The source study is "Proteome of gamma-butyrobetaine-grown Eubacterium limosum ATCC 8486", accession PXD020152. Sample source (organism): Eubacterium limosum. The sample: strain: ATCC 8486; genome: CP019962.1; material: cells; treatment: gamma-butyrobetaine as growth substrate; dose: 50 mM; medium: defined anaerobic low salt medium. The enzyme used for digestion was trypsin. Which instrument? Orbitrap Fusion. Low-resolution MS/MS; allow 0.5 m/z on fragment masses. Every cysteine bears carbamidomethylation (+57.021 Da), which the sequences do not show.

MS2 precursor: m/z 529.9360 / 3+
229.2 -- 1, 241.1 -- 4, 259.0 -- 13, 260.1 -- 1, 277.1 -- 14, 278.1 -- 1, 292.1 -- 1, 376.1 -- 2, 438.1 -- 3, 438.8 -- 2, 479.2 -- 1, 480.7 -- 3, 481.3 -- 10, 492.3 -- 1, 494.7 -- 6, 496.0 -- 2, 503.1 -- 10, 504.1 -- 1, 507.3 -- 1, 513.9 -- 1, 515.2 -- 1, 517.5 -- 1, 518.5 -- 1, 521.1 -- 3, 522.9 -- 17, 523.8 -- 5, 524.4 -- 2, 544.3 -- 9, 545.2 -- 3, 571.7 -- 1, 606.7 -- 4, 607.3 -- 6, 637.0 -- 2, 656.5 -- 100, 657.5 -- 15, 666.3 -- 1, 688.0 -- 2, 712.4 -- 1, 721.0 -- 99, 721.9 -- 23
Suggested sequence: KYPKEETPAPAVEE - confident
PTMs: none
Monoisotopic mass: 1586.7828 Da
Precursor mass error: +2.1 ppm
Cleavages seen: 5 of 13
Order not shown by the fragments: K1-T7, P8-A9, P10-A11
Explained peaks: 259.0 y2-H2O or b4(2+) | 277.1 y2 | 438.8 b7(2+) | 481.3 b13(3+) | 522.9 b9(2+) | 544.3 y5 | 545.2 y5 M+1 | 606.7 b11(2+) | 656.5 b12(2+) | 721.0 b13(2+)